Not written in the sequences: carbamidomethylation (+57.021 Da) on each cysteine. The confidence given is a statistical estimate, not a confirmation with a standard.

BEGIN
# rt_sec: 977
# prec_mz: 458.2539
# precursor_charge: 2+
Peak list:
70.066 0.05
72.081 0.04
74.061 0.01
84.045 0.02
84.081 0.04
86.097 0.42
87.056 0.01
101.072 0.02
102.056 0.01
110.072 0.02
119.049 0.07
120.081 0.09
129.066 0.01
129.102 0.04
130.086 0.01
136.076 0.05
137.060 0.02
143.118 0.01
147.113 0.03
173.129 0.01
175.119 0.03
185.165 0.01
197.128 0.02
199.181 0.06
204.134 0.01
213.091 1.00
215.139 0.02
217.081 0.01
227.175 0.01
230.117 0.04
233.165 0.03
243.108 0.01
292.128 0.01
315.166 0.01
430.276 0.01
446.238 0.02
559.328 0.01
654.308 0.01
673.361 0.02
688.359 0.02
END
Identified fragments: none made
ID: unassigned

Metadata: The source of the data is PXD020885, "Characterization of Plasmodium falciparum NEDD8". Sample from Saccharomyces cerevisiae. Conditions of this sample: strain: BY4741; material: anti-HA immunoprecipitate of cell lysate; genotype: rub1 deletion expressing HA-tagged P. falciparum NEDD8; treatment: anti-HA immunoprecipitation; medium: YPD; extract: in-gel tryptic digest. The protease here was trypsin. Spectra were acquired by HCD fragmentation; the instrument was Q Exactive HF.